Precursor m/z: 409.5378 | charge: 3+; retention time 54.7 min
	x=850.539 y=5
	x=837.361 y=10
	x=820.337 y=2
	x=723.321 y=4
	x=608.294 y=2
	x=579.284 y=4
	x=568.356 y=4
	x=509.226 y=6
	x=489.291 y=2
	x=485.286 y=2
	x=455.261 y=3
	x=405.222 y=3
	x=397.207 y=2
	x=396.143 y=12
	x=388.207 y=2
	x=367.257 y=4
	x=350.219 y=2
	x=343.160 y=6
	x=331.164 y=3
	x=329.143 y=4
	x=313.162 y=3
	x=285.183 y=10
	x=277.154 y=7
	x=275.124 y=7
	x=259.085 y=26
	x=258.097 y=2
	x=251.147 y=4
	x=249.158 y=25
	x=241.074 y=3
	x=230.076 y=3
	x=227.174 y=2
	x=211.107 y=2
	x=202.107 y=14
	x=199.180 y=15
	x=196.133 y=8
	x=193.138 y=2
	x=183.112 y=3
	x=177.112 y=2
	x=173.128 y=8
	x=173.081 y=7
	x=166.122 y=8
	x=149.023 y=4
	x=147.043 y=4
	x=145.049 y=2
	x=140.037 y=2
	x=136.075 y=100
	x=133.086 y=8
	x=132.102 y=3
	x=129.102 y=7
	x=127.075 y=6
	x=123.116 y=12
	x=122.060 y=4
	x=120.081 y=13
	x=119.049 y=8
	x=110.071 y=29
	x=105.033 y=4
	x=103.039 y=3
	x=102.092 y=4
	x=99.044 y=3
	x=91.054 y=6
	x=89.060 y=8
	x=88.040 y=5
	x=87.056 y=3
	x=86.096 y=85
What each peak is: {"259.085": "y2 +HC", "396.143": "y3 +H", "509.226": "y4 +L", "608.294": "y5 +V", "723.321": "y6 +D", "837.361": "y7 +N", "277.154": "b2 +YL", "241.074": "y2-H2O", "820.337": "y7-NH3", "249.158": "a2", "199.180": "int(LI-CO)", "227.174": "int(LI)", "230.076": "int(ND)", "251.147": "int(LH)", "275.124": "int(HH)", "329.143": "int(NDV)", "343.160": "int(IND)", "350.219": "int(VLH)", "388.207": "int(LHH)", "86.096": "imm(L/I)", "87.056": "imm(N)", "88.040": "imm(D)", "110.071": "imm(H)", "136.075": "imm(Y)"}
Top hit: YLINDVLHHC (almost certain)
PTMs: none
Calculated monoisotopic mass: 1225.5914 Da
Error: +0.2 ppm
Explained intensity: 65%
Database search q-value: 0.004

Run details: Sample origin: Homo sapiens. Digestion protocol: none (no protease). Source instrument: Q Exactive.